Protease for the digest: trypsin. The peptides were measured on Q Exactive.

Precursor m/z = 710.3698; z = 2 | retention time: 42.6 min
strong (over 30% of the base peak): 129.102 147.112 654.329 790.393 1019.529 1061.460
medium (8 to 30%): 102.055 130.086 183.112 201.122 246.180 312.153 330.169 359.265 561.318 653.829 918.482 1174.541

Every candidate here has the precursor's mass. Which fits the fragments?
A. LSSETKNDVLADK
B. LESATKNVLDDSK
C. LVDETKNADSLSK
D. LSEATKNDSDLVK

D, namely LSEATKNDSDLVK.

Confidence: confident
Fragment annotation:
102.06 imm E
129.10 y1-H2O
130.09 y1-NH3
147.11 y1
183.11 b2-H2O
201.12 b2
246.18 y2
312.15 b3-H2O
330.17 b3
359.27 y3
561.32 y5
653.83 y12(2+)
790.39 y7
918.48 y8
1019.53 y9
1061.46 b10
1174.54 b11